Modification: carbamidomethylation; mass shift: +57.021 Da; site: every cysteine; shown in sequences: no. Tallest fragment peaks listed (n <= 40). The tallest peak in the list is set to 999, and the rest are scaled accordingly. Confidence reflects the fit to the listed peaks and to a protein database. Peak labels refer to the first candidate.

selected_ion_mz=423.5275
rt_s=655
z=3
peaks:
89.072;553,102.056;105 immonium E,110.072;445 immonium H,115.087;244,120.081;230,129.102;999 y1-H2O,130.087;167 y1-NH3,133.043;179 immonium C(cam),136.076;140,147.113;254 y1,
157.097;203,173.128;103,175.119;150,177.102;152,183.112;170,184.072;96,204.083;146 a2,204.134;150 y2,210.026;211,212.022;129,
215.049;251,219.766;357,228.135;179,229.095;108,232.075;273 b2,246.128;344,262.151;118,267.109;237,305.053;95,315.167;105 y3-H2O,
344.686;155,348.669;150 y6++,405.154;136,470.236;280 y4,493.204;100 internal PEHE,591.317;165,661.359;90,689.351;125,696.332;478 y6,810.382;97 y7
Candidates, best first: {"ACLNNPEHEGK": 0.99}
Modifications: only the fixed ones
Mass error: -0.7 ppm
Matched intensity: 45%
Bond coverage: 6 of 10
Source protein: Nucleoplasmin-like domain-containing protein (PF3D7_0813300, C0H4U4)
Organism: Plasmodium falciparum
Measured neutral mass: 1267.561 Da
Residues whose order the peaks leave open: A1-C2, L3-N4, P6-E7, H8-E9

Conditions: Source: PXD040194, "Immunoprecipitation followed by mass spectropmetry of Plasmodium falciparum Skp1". In terms of species, the sample is from Plasmodium falciparum 3D7. Proteolysis: trypsin. Fragmentation was carried out by HCD, with Q Exactive HF as the instrument.